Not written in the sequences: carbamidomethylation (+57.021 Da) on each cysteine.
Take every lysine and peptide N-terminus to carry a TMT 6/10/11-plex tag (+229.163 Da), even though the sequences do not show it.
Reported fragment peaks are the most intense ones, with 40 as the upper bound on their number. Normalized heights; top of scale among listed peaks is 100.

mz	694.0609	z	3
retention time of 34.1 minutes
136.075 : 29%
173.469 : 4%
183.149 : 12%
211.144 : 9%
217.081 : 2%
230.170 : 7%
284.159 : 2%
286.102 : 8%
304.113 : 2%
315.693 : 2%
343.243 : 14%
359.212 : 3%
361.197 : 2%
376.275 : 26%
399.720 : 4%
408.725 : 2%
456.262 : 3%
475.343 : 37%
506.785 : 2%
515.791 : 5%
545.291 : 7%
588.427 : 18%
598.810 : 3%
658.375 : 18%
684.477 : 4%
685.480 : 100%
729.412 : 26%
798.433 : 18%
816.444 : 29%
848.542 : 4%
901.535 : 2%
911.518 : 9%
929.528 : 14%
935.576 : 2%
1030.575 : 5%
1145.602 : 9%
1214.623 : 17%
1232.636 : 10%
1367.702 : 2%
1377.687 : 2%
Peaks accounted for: 376.275: y(1) +K, 475.343: y(2) +V, 588.427: y(3) +L, 685.480: y(4) +P, 343.243: y(4) 2+, 848.542: y(5) +Y, 935.576: y(6) +S, 359.212: b(1) +E, 545.291: b(2) +W, 658.375: b(3) +L, 729.412: b(4) +A, 816.444: b(5) +S, 929.528: b(6) +L, 1030.575: b(7) +T, 1145.602: b(8) +D, 1232.636: b(9) +S, 798.433: b(5)-H2O, 911.518: b(6)-H2O, 1214.623: b(9)-H2O, 1377.687: b(10)-H2O, 901.535: a(6), 183.149: PL-CO internal, 211.144: PL internal, 217.081: TD internal, 286.102: TDS-H2O internal, 304.113: TDS internal, 136.075: immonium Y, 230.170: tag ion
Ranked matches:
1) EWLASLTDSYPLVK (confidence 99%)
Mods: only the fixed ones; Formula: C92[13C]8H156N18[15N]2O27; Explained intensity: 93%; Protein: Uncharacterized protein (CTHT_0002670, G0RZE4); Location: 233-246; Observed mass: 2079.161 Da

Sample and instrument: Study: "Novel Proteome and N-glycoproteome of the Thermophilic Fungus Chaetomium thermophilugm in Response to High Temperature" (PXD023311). The sample analysed here came from Thermochaetoides thermophila. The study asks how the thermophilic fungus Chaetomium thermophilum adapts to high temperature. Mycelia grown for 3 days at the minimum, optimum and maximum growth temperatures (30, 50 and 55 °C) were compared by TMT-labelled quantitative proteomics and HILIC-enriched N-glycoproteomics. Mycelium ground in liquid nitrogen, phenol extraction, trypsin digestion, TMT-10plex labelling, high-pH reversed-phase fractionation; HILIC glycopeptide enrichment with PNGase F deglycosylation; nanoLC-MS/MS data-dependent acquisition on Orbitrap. Recorded for this sample: strain: CGMCC 3.17990; material: mycelium; medium: CCM medium; time: 3 days growth; temperature: 30, 50 and 55 °C mixed in one TMT set; fraction: 16. The peptides come from proteins digested with trypsin. Acquisition details: instrument Q Exactive Plus, fragmentation HCD.